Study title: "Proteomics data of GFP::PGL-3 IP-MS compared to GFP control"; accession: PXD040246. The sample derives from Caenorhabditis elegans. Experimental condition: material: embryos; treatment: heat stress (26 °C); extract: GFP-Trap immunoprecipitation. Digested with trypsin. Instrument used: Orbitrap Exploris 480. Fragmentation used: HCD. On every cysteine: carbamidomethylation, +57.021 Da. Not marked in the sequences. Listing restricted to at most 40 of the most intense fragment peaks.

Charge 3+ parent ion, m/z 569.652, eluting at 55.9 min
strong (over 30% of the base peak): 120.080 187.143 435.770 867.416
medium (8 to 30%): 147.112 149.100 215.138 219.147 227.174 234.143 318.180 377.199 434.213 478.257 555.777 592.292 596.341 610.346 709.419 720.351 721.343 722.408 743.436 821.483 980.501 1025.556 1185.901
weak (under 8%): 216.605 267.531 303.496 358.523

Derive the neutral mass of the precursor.
1705.934 Da, i.e. (m/z − 1.00728) × 3.

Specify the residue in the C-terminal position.
Lysine, K.

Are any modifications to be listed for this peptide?
The answer is no.

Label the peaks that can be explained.
y1 +K 147.112
y3 +TE 377.199
y5 +NT 592.292
y6 +Q 720.351
y7 +F 867.416
y7 2+ 434.213
y8 +L 980.501
b2 +TL 215.138
b6-H2O 596.341
b7-H2O 709.419
a2 187.143
internal-LL 227.174
Imm-F 120.080

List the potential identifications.
TLQAVTLLFQNTTEK, 0.90

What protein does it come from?
26S proteasome non-ATPase regulatory subunit 5 (CELE_F35G12.12, Q20058), residues 353 to 367.

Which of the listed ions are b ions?
b2.

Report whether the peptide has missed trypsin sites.
None present.